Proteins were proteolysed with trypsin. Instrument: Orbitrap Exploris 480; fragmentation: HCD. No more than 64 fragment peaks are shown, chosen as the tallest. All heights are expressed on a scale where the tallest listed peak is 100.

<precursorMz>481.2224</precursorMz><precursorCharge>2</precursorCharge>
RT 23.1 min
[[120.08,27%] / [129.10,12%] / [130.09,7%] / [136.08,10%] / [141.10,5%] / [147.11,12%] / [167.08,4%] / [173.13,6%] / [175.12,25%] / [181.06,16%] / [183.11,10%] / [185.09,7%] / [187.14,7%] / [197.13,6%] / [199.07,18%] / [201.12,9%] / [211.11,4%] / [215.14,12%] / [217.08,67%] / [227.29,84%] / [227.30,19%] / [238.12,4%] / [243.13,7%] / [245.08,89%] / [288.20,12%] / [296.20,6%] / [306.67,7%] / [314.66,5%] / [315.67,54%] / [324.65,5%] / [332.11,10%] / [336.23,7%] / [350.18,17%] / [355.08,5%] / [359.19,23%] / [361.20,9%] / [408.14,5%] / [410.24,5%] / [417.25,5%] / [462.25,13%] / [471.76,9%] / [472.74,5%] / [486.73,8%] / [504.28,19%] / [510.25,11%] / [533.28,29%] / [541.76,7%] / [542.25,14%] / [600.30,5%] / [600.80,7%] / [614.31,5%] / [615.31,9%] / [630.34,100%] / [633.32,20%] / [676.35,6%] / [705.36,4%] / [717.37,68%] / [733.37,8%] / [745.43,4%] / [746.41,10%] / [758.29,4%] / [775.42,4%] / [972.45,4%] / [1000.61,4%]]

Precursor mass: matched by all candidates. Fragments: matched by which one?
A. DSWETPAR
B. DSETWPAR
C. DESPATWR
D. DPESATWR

C
A count of matched b and y ions gives 1 for A, 4 for B, 10 for C and 4 for D.

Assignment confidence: confident
Peak annotations:
167.08: int(SP-H2O)
175.12: y1
185.09: int(SP)
217.08: a2
245.08: b2
306.67: y5-H2O²⁺
315.67: y5²⁺
332.11: b3
350.18: y6-H2O²⁺
359.19: y6²⁺
361.20: y2
462.25: y3
533.28: y4
630.34: y5
717.37: y6